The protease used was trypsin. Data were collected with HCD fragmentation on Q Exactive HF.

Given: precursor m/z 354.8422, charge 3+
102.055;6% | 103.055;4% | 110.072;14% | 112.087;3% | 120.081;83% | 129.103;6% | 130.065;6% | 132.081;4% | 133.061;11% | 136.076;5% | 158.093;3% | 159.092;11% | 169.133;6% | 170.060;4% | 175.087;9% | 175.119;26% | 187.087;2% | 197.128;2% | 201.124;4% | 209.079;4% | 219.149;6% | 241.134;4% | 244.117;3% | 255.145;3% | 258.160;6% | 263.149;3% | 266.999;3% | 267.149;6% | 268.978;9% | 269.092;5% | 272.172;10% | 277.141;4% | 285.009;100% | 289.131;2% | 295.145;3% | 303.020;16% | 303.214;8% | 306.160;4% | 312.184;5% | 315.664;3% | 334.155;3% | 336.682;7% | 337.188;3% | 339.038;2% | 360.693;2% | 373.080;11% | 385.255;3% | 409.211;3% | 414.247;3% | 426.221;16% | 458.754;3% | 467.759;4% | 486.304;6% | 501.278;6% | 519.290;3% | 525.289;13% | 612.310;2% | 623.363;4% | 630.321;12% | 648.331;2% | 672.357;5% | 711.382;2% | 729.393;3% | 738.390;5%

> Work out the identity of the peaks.
175.119 y1 +R, 426.221 y3 +NH, 525.289 y4 +V, 263.149 y4++, 672.357 y5 +F, 336.682 y5++, 158.093 y1-NH3, 110.072 imm(H), 112.087 imm(R-NH3), 120.081 imm(F)

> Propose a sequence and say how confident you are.
DQFFVNHR
Confidence: highly likely

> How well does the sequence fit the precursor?
The calculated m/z comes out at 354.8420, for an error of +0.5 ppm.

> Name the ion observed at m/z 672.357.
The ion at m/z 672.357 is y5, corresponding to the last 5 residues (FVNHR), charge 1+.